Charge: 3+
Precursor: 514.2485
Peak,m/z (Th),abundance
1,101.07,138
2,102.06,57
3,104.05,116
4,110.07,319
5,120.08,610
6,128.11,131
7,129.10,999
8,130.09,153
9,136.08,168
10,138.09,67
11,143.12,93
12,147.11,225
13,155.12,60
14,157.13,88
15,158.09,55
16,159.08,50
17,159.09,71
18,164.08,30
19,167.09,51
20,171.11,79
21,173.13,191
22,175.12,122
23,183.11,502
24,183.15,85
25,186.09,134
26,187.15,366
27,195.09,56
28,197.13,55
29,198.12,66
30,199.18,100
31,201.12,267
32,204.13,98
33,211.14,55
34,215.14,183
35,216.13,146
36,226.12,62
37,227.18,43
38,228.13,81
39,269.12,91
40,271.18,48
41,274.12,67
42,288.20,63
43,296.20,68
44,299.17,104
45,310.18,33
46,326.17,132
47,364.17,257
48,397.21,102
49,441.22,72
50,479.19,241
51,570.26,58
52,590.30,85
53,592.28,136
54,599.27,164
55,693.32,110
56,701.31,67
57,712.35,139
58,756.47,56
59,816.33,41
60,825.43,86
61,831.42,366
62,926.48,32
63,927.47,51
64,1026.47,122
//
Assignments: y1 at 147.11; y2 at 204.13; y3 at 364.17; y4 at 479.19; y5 at 592.28; y6 at 693.32; y10^2 at 570.26; b2 at 216.13; y1-18 at 129.10; y1-17 at 130.09; b2-18 at 198.12; imm(Q) at 101.07; imm(F) at 120.08; imm(W) at 159.09
Top hit: KSWNGQFTIDC(cam)GK
Reliability: 90%
Modifications: carbamidomethylation on C11; Precursor mass error: +6.3 ppm; Explained intensity: 37%; Backbone bonds with an ion: 8 of 12; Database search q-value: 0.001; Observed mass: 1539.724 Da; Order taken from the database: K1-S2, N4-F7

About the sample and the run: Species: Neurospora crassa. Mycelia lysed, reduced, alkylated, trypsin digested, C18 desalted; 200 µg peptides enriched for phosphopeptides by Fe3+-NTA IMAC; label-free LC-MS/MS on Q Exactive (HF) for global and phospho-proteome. Conditions of this sample: strain: FGSC 2489; genotype: wild type; medium: Vogel's salts, pre-grown on 2% sucrose; treatment: D-galacturonic acid + L-rhamnose; dose: 1 mM each; time: 2 minute. The peptides come from proteins digested with trypsin.